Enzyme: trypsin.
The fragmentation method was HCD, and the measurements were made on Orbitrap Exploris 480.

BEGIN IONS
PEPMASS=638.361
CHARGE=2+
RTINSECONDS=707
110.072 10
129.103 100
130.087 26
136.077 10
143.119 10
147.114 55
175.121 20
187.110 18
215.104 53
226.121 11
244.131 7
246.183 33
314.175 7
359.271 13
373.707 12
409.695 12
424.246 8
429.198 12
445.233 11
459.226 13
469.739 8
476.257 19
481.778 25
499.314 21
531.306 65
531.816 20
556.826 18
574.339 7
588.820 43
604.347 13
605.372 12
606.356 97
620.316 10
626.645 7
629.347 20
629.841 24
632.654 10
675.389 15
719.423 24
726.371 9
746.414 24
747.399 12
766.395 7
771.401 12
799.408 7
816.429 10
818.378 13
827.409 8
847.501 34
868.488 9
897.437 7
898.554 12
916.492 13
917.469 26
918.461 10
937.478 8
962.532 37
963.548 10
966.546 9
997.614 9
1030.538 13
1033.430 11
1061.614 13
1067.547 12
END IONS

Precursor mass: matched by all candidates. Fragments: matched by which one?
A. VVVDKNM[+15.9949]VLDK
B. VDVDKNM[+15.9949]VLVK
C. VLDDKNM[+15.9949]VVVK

The answer is B. Matched ions (b and y): 2 for A, 18 for B and 4 for C.

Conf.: 99%
Annotated peaks: 129.103 y(1)-H2O, 130.087 y(1)-NH3, 147.114 y(1), 187.110 a(2), 215.104 b(2), 244.131 internal DK, 246.183 y(2), 314.175 b(3), 359.271 y(3), 409.695 b(7)²⁺, 429.198 b(4), 459.226 b(8)²⁺, 481.778 y(8)²⁺, 531.306 y(9)²⁺, 556.826 y(10)-CH4SO²⁺, 588.820 y(10)²⁺, 605.372 y(5), 606.356 prec-CH4SO²⁺, 629.347 prec-H2O²⁺, 629.841 prec-NH3²⁺, 719.423 y(6), 818.378 b(7), 847.501 y(7), 962.532 y(8), 997.614 y(9)-CH4SO, 1030.538 b(9), 1061.614 y(9)